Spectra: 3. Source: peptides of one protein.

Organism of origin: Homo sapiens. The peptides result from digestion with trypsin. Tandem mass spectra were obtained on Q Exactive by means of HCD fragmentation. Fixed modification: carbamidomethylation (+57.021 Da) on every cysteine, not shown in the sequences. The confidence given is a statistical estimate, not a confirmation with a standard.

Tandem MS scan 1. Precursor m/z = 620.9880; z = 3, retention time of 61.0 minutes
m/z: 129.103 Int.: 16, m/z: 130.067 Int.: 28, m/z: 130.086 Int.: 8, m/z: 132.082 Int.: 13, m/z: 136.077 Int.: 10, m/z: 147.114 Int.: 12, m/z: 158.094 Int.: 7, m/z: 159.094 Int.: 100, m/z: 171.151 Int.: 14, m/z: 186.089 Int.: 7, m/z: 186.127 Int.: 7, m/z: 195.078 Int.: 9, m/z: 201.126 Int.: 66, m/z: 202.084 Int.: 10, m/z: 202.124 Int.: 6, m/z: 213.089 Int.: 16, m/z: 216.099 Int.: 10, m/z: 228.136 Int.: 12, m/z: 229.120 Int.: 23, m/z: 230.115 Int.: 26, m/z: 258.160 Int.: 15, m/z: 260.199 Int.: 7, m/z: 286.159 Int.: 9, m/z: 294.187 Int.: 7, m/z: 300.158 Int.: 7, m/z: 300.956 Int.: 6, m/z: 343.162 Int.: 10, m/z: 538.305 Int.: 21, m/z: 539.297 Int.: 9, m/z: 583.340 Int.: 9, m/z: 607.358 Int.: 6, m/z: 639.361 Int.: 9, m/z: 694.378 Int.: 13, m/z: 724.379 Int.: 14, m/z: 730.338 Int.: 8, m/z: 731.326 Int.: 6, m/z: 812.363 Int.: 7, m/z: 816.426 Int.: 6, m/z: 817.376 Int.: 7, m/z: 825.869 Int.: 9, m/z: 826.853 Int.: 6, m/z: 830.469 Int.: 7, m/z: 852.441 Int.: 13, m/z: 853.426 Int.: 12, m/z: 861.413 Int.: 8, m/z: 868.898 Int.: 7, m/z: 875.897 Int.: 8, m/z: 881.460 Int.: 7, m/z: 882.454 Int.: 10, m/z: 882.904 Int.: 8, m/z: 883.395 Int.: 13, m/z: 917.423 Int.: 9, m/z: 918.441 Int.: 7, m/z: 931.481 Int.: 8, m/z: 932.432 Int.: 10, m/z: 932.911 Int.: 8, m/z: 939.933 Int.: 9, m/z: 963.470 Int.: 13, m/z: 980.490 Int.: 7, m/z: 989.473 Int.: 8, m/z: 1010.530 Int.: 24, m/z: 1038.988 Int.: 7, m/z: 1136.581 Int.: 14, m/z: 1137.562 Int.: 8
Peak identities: 147.11 = y1 +K | 260.20 = y2 +L | 583.34 = y4 +WH | 852.44 = y7 +GPD | 980.49 = y8 +Q | 1136.58 = y10 +GV | 724.38 = y13(2+) +PDV | 229.12 = b2 +DI | 343.16 = b3 +N | 129.10 = y1-18 | 130.09 = y1-17 | 963.47 = y8-17 | 201.13 = a2 | 159.09 = imm(W)
Candidate: DINAPDVGVQGPDWHLK
ID confidence: near certain, 99%

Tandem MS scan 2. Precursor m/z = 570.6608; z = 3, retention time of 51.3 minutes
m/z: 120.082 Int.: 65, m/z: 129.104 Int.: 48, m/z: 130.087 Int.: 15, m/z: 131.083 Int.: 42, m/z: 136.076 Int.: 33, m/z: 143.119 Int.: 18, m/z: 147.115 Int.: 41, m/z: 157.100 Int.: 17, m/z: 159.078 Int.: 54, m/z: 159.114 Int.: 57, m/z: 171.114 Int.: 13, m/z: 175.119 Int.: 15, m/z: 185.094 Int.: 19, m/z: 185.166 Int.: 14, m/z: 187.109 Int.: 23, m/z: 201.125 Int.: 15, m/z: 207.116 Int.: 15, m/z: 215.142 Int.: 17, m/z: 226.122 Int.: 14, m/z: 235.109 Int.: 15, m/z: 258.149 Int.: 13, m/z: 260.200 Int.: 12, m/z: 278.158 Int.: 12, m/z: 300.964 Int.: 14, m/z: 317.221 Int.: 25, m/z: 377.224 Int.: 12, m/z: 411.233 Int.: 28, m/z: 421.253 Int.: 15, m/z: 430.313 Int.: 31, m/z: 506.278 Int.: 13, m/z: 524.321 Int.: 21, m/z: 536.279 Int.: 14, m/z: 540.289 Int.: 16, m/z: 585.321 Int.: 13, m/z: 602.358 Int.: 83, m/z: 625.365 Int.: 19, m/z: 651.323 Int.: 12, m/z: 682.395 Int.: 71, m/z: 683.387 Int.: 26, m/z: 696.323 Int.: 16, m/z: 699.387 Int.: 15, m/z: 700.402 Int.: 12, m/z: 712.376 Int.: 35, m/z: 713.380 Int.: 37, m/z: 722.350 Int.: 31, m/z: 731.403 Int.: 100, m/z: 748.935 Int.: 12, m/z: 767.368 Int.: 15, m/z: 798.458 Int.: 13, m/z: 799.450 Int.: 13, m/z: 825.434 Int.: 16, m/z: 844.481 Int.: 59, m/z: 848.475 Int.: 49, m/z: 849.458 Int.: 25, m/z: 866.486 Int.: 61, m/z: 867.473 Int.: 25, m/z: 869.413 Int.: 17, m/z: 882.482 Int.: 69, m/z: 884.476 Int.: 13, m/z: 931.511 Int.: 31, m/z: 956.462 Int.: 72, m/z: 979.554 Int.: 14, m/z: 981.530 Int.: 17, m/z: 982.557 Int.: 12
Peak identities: 147.12 = y1 +K | 260.20 = y2 +L | 317.22 = y3 +G | 159.11 = y3(2+) | 430.31 = y4 +L | 602.36 = y6 +GD | 731.40 = y7 +E | 844.48 = y8 +L | 931.51 = y9 +S | 411.23 = b4 | 524.32 = b5 +I | 625.37 = b6 +T | 682.40 = b7 +G | 866.49 = b9 +PS | 979.55 = b10 +L | 129.10 = y1-18 | 130.09 = y1-17 | 585.32 = y6-17 | 713.38 = y7-18 | 506.28 = y10-17(2+) | 848.48 = b9-18 | 849.46 = b9-17 | 131.08 = int. TG-28 | 143.12 = int. LG-28 | 157.10 = int. PS-28 | 159.08 = int. TG | 171.11 = int. LG | 185.09 = int. PS | 201.13 = int. SL | 215.14 = int. IT | 226.12 = int. PQ
Candidate: KGPQITGPSLEGDLGLK
ID confidence: near certain, 99%

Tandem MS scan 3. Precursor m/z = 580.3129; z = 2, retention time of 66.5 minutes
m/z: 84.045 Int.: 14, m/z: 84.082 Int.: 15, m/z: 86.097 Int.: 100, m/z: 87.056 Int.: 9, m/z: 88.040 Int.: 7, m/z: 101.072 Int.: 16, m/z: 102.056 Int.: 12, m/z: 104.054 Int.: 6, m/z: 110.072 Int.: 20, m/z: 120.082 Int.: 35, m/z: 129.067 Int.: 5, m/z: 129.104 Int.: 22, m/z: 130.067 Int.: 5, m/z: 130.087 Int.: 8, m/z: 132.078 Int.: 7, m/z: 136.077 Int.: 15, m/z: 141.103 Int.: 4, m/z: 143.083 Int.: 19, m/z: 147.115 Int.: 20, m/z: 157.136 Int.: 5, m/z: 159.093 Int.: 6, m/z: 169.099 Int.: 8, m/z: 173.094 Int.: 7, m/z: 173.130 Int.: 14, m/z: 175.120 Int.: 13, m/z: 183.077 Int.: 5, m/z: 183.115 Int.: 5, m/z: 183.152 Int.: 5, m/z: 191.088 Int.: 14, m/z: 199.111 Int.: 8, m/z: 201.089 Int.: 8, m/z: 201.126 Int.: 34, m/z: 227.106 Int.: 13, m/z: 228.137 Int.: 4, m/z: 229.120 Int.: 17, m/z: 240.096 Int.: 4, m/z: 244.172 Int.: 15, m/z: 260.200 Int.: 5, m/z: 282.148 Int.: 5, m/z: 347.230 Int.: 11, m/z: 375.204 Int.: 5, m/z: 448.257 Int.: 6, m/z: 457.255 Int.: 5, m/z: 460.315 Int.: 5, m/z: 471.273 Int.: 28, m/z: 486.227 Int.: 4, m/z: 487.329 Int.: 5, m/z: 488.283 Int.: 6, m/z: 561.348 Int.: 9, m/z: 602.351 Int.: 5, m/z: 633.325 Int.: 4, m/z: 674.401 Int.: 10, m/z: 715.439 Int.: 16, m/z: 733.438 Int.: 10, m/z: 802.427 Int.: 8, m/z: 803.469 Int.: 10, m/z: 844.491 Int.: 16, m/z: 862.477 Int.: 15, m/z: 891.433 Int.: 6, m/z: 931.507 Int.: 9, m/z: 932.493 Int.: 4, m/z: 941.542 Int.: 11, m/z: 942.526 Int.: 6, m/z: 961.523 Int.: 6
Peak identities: 147.12 = y1 +K | 260.20 = y2 +L | 487.33 = y4 +LN | 602.35 = y5 +D | 715.44 = y6 +I | 844.49 = y7 +E | 941.54 = y8 +P | 471.27 = y8(2+) | 129.10 = y1-18 | 130.09 = y1-17 | 191.09 = a2 | 84.05 = imm(E-18) | 84.08 = imm(K-17) | 86.10 = imm(L/I) | 87.06 = imm(N) | 88.04 = imm(D) | 102.06 = imm(E) | 104.05 = imm(M)
Candidate: SMPEIDLNLK
ID confidence: near certain, 99%

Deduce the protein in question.
Neuroblast differentiation-associated protein AHNAK (AHNAK, Q09666).